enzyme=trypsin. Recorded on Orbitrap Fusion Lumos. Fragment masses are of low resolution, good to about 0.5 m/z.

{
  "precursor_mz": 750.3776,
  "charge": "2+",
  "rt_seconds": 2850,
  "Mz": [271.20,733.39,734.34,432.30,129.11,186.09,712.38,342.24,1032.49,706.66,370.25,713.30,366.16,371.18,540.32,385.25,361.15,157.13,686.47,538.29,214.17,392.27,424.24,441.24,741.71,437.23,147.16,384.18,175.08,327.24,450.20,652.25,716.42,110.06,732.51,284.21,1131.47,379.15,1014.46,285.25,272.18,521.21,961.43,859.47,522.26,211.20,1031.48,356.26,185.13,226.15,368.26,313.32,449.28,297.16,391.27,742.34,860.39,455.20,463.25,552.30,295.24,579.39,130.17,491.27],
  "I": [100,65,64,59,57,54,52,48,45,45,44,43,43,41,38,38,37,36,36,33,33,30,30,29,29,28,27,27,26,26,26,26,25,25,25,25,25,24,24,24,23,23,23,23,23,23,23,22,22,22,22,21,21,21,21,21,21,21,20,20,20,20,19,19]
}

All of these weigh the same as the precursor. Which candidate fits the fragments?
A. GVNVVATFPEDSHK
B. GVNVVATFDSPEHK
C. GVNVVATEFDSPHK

Answer: A, GVNVVATFPEDSHK. Ion matches (b and y): 11 for A, 9 for B and 9 for C.

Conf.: firm, 99%
Peak annotations:
| m/z | ion |
|---|---|
| 110.06 | imm H |
| 129.11 | a2 |
| 147.16 | y1 |
| 157.13 | b2 |
| 271.20 | b3 |
| 284.21 | y2 |
| 342.24 | a4 |
| 370.25 | b4 |
| 441.24 | a5 |
| 540.32 | b6 |
| 712.38 | y6 |
| 859.47 | y7 |
| 1014.46 | b10 or y9-NH3 |
| 1031.48 | y9 |